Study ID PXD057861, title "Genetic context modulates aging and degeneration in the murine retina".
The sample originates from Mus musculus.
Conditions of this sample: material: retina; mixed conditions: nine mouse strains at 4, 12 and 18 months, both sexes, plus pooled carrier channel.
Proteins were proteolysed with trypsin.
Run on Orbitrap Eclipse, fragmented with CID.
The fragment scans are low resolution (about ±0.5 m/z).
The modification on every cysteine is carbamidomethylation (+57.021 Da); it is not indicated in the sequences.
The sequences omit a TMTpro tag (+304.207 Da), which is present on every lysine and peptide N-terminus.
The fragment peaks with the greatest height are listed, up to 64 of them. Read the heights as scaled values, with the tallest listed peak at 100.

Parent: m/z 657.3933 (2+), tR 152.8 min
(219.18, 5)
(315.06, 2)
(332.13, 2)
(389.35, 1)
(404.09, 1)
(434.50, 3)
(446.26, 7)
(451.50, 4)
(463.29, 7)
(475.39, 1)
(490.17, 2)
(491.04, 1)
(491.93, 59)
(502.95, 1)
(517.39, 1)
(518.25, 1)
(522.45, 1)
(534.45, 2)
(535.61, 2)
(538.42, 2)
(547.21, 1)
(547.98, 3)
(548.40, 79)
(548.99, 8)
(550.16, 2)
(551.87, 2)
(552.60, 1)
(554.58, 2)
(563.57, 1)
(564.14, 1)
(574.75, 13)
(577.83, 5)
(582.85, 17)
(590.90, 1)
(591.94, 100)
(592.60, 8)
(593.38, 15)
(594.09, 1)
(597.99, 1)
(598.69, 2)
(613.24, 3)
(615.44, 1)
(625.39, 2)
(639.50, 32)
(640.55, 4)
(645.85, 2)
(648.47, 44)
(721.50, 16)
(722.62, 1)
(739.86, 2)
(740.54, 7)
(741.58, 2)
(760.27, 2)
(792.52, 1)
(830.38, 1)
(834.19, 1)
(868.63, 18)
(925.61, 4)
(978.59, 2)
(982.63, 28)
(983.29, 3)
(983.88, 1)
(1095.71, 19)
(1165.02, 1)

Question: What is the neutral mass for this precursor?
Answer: By the relation M = (m/z − 1.00728) × 2, M is 1312.772 Da.

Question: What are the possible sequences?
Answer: VAVFFGGLSI (0.99)

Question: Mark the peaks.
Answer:
| m/z | ion |
|---|---|
| 219.18 | y2 |
| 446.26 | y5 |
| 593.38 | y6 |
| 648.47 | parent-H2O²⁺ |
| 721.50 | b4 |
| 722.62 | b4 13C |
| 740.54 | y7 |
| 741.58 | y7 13C |
| 868.63 | b5 |
| 925.61 | b6 |
| 982.63 | b7 |
| 1095.71 | b8 |

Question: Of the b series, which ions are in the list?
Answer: b4, b5, b6, b7 and b8.

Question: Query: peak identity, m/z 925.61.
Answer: m/z 925.61 = b6; the first 6 residues (VAVFFG), charge 1+.

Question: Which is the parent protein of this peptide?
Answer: Spliceosome RNA helicase Ddx39b (Ddx39b, Q9Z1N5), residues 145 to 154.

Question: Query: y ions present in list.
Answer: y2, y5, y6 and y7.